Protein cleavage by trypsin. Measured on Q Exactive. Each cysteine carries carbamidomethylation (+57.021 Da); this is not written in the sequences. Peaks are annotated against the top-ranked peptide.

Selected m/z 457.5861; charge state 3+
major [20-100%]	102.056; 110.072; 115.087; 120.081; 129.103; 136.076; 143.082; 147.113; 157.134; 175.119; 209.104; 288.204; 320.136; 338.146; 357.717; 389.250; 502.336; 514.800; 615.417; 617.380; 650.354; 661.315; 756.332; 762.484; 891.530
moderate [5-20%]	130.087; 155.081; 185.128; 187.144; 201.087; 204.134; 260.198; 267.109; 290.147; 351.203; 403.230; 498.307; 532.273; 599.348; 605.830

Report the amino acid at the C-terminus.
That is arginine (R).

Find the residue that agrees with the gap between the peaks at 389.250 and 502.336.
Spacing 113.086 -> leucine or isoleucine (L/I), residue mass 113.084.

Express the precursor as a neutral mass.
The m/z less the proton mass (1.00728), all multiplied by 3, is 1369.736 Da.

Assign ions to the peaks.
y1+ = 175.12 | y2+ = 288.20 | y3+ = 389.25 | y4+ = 502.34 | y5+ = 615.42 | y6+ = 762.48 | y7+ = 891.53 | y8++ = 514.80 | y11++ = 650.35 | b2+ = 143.08 | b7+ = 756.33 | y10-H2O++ = 605.83 | a2+ = 115.09 | int. AE = 201.09 | int. AH = 209.10 | int. HE = 267.11 | int. EAH-H2O = 320.14 | int. EAH = 338.15 | imm E = 102.06 | imm H = 110.07 | imm F = 120.08

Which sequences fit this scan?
{"AAEAHEFILTLR": 0.99}

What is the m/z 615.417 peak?
The ion observed at m/z 615.417 is y5+. It represents the last 5 residues (ILTLR), charge 1+.

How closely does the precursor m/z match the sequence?
Error +0.8 ppm vs. calculated m/z 457.5857.

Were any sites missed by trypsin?
No missed sites.

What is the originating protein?
ABC transporter related protein (Pden_2576, A1B569), residues 472 to 483.